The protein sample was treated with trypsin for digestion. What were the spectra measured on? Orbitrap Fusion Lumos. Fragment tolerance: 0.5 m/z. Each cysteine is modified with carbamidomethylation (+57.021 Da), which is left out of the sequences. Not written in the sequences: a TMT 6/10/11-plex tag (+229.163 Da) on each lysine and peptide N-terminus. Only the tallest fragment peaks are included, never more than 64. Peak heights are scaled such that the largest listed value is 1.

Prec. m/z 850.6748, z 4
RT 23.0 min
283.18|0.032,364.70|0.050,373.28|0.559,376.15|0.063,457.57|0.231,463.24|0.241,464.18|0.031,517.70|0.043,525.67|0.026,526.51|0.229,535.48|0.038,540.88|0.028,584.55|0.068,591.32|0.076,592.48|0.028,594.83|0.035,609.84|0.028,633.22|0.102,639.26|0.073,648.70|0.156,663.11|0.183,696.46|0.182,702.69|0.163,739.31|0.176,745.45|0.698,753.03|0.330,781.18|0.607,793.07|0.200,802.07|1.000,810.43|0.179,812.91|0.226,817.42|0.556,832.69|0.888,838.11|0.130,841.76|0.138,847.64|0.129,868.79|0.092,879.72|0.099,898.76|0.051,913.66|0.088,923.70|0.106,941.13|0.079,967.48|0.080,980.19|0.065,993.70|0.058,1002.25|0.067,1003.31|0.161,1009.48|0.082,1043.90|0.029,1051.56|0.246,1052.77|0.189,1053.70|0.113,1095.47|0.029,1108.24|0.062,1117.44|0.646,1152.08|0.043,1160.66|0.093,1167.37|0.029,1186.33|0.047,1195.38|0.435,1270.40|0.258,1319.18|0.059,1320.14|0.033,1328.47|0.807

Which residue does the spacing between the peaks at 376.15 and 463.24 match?
It works out to 87.09, which fits serine (S) (residue mass 87.03).

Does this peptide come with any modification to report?
Reportable modification: yes; phosphorylation on S18.

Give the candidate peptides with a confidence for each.
TEIKEEEDQPSTSATQSS[Phospho]PAPGQSK
Est. probability: 95%

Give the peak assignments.
373.28: y5^2; 376.15: y1; 457.57: y7^2; 463.24: y2; 464.18: y2 M+1; 535.48: y9-98^2; 540.88: y8^2; 584.55: y9^2; 591.32: y3; 592.48: y3 M+1; 594.83: b6^2; 745.45: y5; 781.18: b9^2; 913.66: y7 or b4-17; 923.70: b12^2; 967.48: b13^2; 1108.24: b16-18^2; 1117.44: b16^2; 1160.66: b17^2 or a6; 1195.38: b18-98^2; 1319.18: b20-18^2; 1328.47: b20^2